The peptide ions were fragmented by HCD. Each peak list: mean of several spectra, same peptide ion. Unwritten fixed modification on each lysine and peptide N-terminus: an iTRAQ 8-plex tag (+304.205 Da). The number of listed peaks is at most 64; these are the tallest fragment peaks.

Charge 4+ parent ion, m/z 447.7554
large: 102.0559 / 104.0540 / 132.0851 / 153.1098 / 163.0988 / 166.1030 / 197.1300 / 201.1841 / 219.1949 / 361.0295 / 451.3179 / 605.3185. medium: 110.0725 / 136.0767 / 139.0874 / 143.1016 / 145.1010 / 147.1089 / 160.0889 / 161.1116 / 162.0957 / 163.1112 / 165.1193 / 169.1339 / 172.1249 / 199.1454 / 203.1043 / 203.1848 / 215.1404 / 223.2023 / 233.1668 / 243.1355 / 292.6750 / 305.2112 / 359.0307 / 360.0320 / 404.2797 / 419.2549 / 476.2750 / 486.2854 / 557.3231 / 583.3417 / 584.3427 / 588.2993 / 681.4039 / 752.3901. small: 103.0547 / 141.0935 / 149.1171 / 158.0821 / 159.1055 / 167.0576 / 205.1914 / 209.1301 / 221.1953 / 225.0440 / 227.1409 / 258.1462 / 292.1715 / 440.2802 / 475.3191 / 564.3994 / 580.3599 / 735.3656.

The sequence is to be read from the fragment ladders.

The precursor is at m/z 447.7554, its charge is 4+, and its neutral mass is 1786.992 Da.

y series | from C-terminus | start H2O + H+ (19.018):
y1 451.3179: +432.3001 = K(+304.21)
y2 580.3599: +129.0420 = E
y3 681.4039: +101.0440 = T
End of the y ladder to MH+: 1106.60 = a gap (residues unknown)

b ladder from the N-terminus, baseline proton = 1.007:
b1 419.2549: +418.2476 = N with the terminal +304.21
b2 476.2750: +57.0201 = G
b3 605.3185: +129.0435 = E
b4 752.3901: +147.0716 = F

b 752.3901 plus y 681.4039 differs from the neutral mass plus two protons by 355.21 = a gap (residues unknown)

Putting the steps together: NGEF{355.21}TEK. This is not a full sequence.

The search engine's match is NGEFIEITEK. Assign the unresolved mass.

Gap 355.21 -> IEI (355.211)
The peptide's calculated mass is 1786.993 Da.

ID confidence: confident
Explained peaks: 451.3179 (y1), 580.3599 (y2), 681.4039 (y3), 419.2549 (b1), 476.2750 (b2), 605.3185 (b3), 752.3901 (b4), 583.3417 (y7-H2O++), 735.3656 (b4-NH3), 102.0559 (imm(E)), 305.2112 (whole tag)